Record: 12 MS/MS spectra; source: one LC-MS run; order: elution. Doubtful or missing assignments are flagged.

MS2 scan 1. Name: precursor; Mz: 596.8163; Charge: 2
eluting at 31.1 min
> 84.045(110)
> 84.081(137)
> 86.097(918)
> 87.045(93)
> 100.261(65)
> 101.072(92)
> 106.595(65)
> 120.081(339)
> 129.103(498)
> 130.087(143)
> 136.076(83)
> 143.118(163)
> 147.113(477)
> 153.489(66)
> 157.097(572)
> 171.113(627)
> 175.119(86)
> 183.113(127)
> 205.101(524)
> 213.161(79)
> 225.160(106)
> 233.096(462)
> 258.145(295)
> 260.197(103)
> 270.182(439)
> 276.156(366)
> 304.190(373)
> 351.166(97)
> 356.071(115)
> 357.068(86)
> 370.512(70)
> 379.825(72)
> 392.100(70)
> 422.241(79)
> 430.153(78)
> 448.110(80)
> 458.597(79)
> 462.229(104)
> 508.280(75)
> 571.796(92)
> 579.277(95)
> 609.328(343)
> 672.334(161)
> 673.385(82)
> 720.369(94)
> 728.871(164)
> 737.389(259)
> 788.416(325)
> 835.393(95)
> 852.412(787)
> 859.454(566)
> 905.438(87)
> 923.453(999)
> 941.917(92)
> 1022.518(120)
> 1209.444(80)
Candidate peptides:
1. LGVAN(+0.98)QTTM(+15.99)LK, near certain, 98%
Molecular formula: C50H89N13O18S; Calculated mass: 1191.6169 Da; Intensity explained: 63%; Species: Synechocystis sp.
Peak annotations:
84.045 Q-NH3 immonium
84.081 K-NH3 immonium
86.097 L/I immonium
101.072 Q immonium
129.103 y1-H2O
130.087 y1-NH3
143.118 a2
147.113 y1
157.097 GV internal
171.113 b2
260.197 y2
270.182 b3
462.229 y8²⁺
508.280 y4
609.328 y5
673.385 y6-CH4SO
737.389 y6
788.416 y7-CH4SO
835.393 y7-NH3
852.412 y7
859.454 y8-CH4SO
905.438 y8-H2O
923.453 y8
1022.518 y9

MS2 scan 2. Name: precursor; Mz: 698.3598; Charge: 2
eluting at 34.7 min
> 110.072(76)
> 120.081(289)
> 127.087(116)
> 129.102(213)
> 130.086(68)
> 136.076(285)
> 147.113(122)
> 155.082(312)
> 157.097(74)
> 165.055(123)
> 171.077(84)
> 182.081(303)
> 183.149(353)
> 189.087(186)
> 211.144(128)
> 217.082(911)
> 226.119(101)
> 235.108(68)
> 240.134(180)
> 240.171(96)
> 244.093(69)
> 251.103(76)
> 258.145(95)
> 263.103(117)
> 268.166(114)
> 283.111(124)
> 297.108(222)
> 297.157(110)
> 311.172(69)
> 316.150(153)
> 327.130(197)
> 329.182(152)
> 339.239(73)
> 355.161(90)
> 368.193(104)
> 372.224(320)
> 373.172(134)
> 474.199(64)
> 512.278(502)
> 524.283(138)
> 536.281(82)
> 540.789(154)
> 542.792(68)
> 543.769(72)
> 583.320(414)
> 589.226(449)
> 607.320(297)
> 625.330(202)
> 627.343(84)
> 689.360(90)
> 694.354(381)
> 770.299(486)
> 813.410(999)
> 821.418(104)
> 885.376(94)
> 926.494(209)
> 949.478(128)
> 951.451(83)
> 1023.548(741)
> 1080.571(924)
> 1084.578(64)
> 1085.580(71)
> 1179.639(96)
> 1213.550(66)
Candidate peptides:
1. TDVGPITT(+27.99)PNPQK, toss-up, 45%
2. TDVGPIT(+27.99)TPNPQK, toss-up, 45%
Species: Synechocystis sp.
Peak annotations (first sequence):
127.087 GP-CO internal
129.102 y1-H2O
130.086 y1-NH3
147.113 y1
155.082 GP internal
157.097 VG internal
183.149 PI-CO internal
189.087 a2
211.144 PI internal
217.082 b2
226.119 PQ internal
258.145 y2-NH3
268.166 GPI internal
316.150 b3
355.161 b4-H2O
372.224 y3
373.172 b4
512.278 y9²⁺
540.789 y10²⁺
689.360 p-H2O²⁺
694.354 y6-H2O
926.494 y8
1023.548 y9
1080.571 y10
1179.639 y11

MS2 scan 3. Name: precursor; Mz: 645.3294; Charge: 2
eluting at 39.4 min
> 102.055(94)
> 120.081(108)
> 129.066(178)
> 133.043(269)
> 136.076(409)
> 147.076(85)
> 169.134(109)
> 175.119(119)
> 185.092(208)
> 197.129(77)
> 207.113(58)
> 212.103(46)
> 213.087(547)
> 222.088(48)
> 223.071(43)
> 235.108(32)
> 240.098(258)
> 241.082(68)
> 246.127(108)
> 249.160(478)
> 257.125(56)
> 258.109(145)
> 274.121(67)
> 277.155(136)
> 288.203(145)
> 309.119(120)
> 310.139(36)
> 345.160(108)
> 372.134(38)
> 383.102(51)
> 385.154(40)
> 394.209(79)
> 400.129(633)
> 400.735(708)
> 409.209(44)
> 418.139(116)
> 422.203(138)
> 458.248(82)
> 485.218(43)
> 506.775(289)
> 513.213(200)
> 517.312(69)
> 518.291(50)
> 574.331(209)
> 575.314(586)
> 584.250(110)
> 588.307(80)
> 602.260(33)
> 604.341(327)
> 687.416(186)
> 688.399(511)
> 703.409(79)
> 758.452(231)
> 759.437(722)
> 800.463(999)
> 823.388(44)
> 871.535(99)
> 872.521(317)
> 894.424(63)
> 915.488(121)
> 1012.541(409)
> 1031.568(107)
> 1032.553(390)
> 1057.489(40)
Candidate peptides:
1. EQC(+57.02)LALGTQ(+0.98)LR, very likely, 95%
Molecular formula: C53H92N16O19S; Calculated mass: 1288.6445 Da; Intensity explained: 39%; Species: Synechocystis sp.
Peak annotations:
102.055 a1
133.043 C(cam) immonium
175.119 y1
240.098 b2-H2O
241.082 b2-NH3
258.109 b2
288.203 y2
345.160 C(+57.02)LA internal
400.129 b3-H2O
418.139 b3
513.213 b4-H2O
518.291 y4
575.314 y5
584.250 b5-H2O
602.260 b5
688.399 y6
759.437 y7
872.521 y8
1032.553 y9

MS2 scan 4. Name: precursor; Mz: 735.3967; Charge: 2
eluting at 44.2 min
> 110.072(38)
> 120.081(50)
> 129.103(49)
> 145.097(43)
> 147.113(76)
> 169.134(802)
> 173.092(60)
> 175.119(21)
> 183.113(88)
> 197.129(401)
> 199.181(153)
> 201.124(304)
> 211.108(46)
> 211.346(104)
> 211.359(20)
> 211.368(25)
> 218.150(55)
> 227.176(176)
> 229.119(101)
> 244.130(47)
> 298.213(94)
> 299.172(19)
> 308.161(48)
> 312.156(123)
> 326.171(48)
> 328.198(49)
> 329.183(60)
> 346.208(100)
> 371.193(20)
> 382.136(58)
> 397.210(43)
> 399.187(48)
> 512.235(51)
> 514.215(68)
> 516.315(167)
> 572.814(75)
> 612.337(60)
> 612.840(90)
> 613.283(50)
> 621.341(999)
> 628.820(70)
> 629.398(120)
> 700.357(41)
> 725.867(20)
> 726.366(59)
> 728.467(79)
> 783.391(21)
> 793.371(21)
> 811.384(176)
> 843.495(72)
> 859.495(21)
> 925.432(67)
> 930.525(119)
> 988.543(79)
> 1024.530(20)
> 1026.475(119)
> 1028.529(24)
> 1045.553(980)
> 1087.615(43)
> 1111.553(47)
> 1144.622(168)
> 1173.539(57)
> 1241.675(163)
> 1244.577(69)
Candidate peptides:
1. EVPVN(+0.98)SDVLGIQAK, near certain, 99%
Molecular formula: C64H108N16O23; Calculated mass: 1468.7773 Da; Intensity explained: 73%; Species: Synechocystis sp.
Peak annotations:
129.103 y1-H2O
147.113 y1
169.134 VP-CO internal
197.129 VP internal
201.124 a2
211.108 b2-H2O
218.150 y2
229.119 b2
299.172 GIQ internal
308.161 b3-H2O
312.156 PVN(+0.98) internal
326.171 b3
328.198 y3-H2O
329.183 y3-NH3
346.208 y3
399.187 PVN(+0.98)S internal
514.215 PVN(+0.98)SD internal
516.315 y5
572.814 y11²⁺
612.337 y12-H2O²⁺
612.840 y12-H2O²⁺ isotope
613.283 PVN(+0.98)SDV internal
621.341 y12²⁺
629.398 y6
728.467 y7
843.495 y8
930.525 y9
1028.529 y10-NH3
1045.553 y10
1144.622 y11
1241.675 y12

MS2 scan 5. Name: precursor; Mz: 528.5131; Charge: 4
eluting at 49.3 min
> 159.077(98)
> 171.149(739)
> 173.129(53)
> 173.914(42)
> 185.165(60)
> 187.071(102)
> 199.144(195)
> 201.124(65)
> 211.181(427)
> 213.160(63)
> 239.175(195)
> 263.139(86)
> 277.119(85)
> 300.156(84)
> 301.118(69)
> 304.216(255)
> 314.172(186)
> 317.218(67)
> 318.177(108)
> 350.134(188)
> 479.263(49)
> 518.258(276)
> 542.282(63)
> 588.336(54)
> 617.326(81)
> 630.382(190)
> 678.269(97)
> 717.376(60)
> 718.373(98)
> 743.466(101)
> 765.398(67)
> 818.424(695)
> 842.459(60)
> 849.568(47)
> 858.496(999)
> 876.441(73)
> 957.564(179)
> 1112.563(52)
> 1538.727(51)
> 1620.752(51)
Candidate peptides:
1. GEYLSGSQLDALSATVAEGNK selected as M+1, very likely, 90%
Molecular formula: C89H144N24O35; Calculated mass: 2109.0226 Da; Intensity explained: 16%; Species: Synechocystis sp.
Peak annotations:
159.077 a2
187.071 b2
318.177 y3
350.134 b3
518.258 y5
617.326 y6
718.373 y7
876.441 y9

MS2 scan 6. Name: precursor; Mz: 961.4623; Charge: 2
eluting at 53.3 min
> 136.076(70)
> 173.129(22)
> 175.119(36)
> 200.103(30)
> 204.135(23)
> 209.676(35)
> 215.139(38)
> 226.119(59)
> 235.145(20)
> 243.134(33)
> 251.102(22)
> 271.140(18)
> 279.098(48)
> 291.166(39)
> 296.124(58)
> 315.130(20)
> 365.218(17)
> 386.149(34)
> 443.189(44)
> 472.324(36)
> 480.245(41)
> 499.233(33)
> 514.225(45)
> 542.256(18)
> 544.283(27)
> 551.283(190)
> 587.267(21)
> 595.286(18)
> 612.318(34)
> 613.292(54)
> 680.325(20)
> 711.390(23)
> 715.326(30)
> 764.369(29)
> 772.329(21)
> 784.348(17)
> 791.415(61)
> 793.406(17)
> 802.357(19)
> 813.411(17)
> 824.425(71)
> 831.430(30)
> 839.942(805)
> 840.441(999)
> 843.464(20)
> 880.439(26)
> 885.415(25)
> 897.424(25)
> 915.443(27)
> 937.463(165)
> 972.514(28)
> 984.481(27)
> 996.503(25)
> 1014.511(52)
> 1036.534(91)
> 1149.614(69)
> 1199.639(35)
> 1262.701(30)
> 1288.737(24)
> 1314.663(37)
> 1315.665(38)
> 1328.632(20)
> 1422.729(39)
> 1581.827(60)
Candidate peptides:
1. AN(+0.98)SPQC(+57.02)LLVGSLEPYSGK selected as M+1, very likely, 90%
Molecular formula: C83H133N21O29S; Calculated mass: 1919.9299 Da; Intensity explained: 25%; Species: Synechocystis sp.
Peak annotations:
136.076 Y immonium
204.135 y2
291.166 y3
386.149 PQC(+57.02) internal
499.233 PQC(+57.02)L internal
551.283 y5
612.318 PQC(+57.02)LL internal
680.325 y6
711.390 PQC(+57.02)LLV internal
772.329 b7
793.406 y7
824.425 y15²⁺
880.439 y8
885.415 b8
937.463 y9
984.481 b9
1036.534 y10
1149.614 y11
1262.701 y12
1422.729 y13

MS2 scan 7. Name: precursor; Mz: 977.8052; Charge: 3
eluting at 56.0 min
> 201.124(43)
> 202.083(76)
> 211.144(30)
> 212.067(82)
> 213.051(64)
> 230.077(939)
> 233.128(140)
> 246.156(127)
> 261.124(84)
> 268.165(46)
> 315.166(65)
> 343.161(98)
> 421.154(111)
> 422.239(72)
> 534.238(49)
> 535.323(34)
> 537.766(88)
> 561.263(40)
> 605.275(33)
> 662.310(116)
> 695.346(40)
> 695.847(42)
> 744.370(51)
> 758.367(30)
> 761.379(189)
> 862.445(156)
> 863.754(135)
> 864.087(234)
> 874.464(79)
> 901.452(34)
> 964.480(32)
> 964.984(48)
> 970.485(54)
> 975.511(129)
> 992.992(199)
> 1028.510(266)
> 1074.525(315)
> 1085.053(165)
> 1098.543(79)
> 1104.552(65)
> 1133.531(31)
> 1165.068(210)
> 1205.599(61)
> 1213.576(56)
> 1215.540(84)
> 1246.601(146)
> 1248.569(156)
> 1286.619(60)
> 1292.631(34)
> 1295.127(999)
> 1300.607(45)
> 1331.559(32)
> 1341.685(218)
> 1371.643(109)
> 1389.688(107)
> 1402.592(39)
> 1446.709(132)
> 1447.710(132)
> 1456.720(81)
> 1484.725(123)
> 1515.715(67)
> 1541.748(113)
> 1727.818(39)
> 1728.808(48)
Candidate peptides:
1. N(+0.98)NIPYC(+57.02)LAGSIRDDGPLPDTEMNLVR, toss-up, 55%
2. NN(+0.98)IPYC(+57.02)LAGSIRDDGPLPDTEMNLVR, toss-up, 40%
Species: Synechocystis sp.
Peak annotations (first sequence):
201.124 SI internal
202.083 a2
211.144 IP internal
212.067 b2-H2O
213.051 b2-NH3
230.077 b2
233.128 PY-CO internal
261.124 PY internal
268.165 GPL internal
315.166 a3
343.161 b3
421.154 PYC(+57.02) internal
534.238 IPYC(+57.02) internal
537.766 y9²⁺
605.275 PYC(+57.02)LA internal
744.370 y6-NH3
862.445 y7
863.754 y23³⁺
864.087 y23³⁺ isotope
901.452 y24³⁺
964.480 y17²⁺
964.984 y17²⁺ isotope
992.992 y18²⁺
1028.510 y19²⁺
1074.525 y9
1085.053 y20²⁺
1165.068 y21²⁺
1246.601 y22²⁺
1286.619 y23-NH3²⁺
1295.127 y23²⁺
1341.685 y12
1456.720 y13

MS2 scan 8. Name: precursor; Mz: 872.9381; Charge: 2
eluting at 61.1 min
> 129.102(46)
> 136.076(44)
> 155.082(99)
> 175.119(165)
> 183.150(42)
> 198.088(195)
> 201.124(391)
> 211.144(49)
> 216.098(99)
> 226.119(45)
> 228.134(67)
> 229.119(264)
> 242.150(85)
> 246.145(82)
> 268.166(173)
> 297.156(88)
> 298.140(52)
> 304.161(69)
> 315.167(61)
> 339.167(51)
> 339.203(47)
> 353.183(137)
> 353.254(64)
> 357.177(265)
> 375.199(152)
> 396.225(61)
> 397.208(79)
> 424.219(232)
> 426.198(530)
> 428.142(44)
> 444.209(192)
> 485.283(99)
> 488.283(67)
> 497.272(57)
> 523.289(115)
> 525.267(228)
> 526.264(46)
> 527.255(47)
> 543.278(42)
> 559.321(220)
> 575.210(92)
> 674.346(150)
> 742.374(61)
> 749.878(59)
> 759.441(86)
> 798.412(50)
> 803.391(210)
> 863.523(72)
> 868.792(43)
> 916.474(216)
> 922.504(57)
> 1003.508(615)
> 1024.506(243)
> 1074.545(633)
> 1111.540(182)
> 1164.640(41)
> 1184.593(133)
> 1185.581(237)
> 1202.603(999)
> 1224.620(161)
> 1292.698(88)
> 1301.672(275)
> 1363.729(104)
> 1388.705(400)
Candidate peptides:
1. DLQSVQASLEN(+0.98)ALAER, near certain, 99%
Molecular formula: C72H121N21O29; Calculated mass: 1743.8639 Da; Intensity explained: 72%; Species: Synechocystis sp.
Peak annotations:
175.119 y1
198.088 QS-H2O internal
201.124 a2
216.098 QS internal
228.134 VQ internal
229.119 b2
242.150 LQ internal
297.156 QSV-H2O internal
304.161 y2
315.167 QSV internal
339.167 b3-H2O
357.177 b3
375.199 y3
426.198 b4-H2O
444.209 b4
488.283 y4
525.267 b5-H2O
543.278 b5
559.321 y5
674.346 y6
742.374 b7
749.878 y14-H2O²⁺
803.391 y7
916.474 y8
1003.508 y9
1074.545 y10
1184.593 y11-H2O
1185.581 y11-NH3
1202.603 y11
1301.672 y12
1388.705 y13

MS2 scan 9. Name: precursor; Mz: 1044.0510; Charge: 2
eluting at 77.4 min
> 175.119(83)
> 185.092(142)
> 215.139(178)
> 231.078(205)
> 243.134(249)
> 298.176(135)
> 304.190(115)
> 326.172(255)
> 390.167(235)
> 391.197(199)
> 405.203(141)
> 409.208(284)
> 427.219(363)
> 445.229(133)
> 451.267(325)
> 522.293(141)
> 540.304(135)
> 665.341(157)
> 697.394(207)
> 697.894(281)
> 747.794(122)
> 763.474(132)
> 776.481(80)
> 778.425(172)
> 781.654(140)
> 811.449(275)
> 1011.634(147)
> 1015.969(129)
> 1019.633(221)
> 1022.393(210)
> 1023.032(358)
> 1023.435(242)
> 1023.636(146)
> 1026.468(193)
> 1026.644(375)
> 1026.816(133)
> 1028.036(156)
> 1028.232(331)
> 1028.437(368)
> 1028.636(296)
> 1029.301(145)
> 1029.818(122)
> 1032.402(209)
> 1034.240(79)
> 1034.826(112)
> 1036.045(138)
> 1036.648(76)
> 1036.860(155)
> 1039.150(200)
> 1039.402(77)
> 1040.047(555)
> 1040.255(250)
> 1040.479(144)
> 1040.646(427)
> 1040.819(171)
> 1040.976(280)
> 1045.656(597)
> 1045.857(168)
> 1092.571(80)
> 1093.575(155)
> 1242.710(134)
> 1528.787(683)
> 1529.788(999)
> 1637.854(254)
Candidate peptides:
1. ELTTLPDIYYVLAWNFK selected as M+1, very likely, 85%
Molecular formula: C102H148N20O27; Calculated mass: 2085.0823 Da; Intensity explained: 24%; Species: Synechocystis sp.
Peak annotations:
215.139 a2
243.134 b2
326.172 b3-H2O
391.197 y3-NH3
427.219 b4-H2O
445.229 b4
540.304 b5-H2O
665.341 y5
778.425 y6
1528.787 y12
1529.788 y12 isotope

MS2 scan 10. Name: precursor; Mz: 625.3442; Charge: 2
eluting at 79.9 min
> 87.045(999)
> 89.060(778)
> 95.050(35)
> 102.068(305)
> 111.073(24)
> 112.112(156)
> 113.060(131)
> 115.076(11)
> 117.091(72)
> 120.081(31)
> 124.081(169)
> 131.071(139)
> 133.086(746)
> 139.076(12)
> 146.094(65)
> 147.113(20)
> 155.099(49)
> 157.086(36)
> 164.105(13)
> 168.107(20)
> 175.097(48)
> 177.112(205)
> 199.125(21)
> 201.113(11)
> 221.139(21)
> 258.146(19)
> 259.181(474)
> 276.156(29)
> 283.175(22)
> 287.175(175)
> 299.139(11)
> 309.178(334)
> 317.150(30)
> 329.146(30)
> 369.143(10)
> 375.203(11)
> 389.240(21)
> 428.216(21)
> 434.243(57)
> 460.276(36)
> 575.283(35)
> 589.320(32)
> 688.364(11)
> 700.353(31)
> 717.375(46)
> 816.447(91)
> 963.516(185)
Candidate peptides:
1. (+26.02)-FLFVQEAIEK, very likely, 85%
Calculated mass: 1248.6754 Da; Intensity explained: 24%; Species: Synechocystis sp.
Peak annotations:
120.081 F immonium
146.094 a1
147.113 y1
258.146 y2-H2O
259.181 a2
276.156 y2
287.175 b2
329.146 QEA internal
375.203 FVQ internal
389.240 y3
428.216 VQEA internal
434.243 b3
460.276 y4
589.320 y5
700.353 y6-NH3
717.375 y6
816.447 y7
963.516 y8

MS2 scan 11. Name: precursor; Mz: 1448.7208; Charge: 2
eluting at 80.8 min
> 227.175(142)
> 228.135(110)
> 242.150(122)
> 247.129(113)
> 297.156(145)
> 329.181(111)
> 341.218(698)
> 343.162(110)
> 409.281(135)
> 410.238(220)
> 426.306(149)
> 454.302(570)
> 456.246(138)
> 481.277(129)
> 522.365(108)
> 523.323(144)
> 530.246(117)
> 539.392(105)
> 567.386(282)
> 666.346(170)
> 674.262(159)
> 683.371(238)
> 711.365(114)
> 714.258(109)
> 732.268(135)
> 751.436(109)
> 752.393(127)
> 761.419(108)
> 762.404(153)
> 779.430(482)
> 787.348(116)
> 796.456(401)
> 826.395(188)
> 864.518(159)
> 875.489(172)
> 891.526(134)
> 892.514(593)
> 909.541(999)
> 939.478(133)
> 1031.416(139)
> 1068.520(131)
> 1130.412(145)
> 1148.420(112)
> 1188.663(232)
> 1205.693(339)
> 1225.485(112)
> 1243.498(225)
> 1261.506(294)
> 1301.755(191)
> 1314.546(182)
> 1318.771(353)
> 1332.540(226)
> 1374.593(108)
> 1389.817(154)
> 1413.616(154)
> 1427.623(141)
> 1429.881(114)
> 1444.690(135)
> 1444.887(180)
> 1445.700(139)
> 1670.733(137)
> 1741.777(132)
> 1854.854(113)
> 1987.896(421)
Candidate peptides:
1. ILNLLNN(+0.98)LPQAIATEDLEDDDSGLALD, toss-up, 55%
2. ILNLLN(+0.98)NLPQAIATEDLEDDDSGLALD, long shot, 35%
Species: Synechocystis sp.
Peak annotations (first sequence):
227.175 b2
228.135 LN internal
242.150 GLA internal
247.129 y2
297.156 PQA internal
329.181 SGLA internal
341.218 b3
343.162 LNN(+0.98) internal
410.238 LPQA internal
426.306 a4
454.302 b4
456.246 LLNN(+0.98) internal
481.277 PQAIA internal
539.392 a5
567.386 b5
779.430 b7-NH3
787.348 y8-H2O
796.456 b7
891.526 b8-H2O
892.514 b8-NH3
909.541 b8
1031.416 y10-H2O
1188.663 b11-NH3
1205.693 b11
1301.755 b12-NH3
1318.771 b12
1389.817 b13
1987.896 y19

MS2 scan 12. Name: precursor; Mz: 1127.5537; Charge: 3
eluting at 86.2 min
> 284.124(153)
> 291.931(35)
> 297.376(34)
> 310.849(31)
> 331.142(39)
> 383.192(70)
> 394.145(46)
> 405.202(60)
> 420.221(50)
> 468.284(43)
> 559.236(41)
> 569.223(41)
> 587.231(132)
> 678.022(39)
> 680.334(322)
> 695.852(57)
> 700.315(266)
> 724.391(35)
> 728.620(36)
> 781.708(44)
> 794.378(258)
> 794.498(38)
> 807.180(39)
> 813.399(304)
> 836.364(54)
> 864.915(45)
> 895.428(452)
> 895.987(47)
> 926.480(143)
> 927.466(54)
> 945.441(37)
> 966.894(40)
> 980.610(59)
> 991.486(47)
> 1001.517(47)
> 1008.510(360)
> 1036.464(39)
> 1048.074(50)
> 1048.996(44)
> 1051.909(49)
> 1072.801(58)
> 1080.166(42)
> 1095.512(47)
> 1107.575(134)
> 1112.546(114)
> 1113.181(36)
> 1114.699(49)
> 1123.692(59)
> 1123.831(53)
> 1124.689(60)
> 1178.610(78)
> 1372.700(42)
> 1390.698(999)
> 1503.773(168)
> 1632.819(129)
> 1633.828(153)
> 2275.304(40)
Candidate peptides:
1. N(+0.98)GEEGVLILSEFAGC(+57.02)AVELPDAVLTNPYASSR selected as M+1, very likely, 90%
Molecular formula: C147H231N37O52S; Calculated mass: 3378.6290 Da; Intensity explained: 73%; Species: Synechocystis sp.
Peak annotations:
284.124 PDA internal
331.142 C(+57.02)AV internal
383.192 PDAV internal
420.221 y4
559.236 a6
569.223 b6-H2O
587.231 b6
680.334 y6
695.852 y13²⁺
700.315 b7
794.378 y7
813.399 b8
895.428 y8
926.480 b9
991.486 y9-NH3
1008.510 y9
1107.575 y10
1178.610 y11
1372.700 y13-H2O
1390.698 y13
1503.773 y14
1632.819 y15
1633.828 y15 isotope

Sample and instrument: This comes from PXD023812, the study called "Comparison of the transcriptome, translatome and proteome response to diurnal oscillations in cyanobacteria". Source organism: Synechocystis sp. PCC 6803 substr. GT-I. Experimental condition: strain: PCC 6803 substrain GT-I; material: cells; medium: BG-11; setting: turbidostat photobioreactor, artificial day-night light regime, 7% CO2. Enzyme: trypsin. MS2 spectra: HCD, acquired on Q Exactive HF.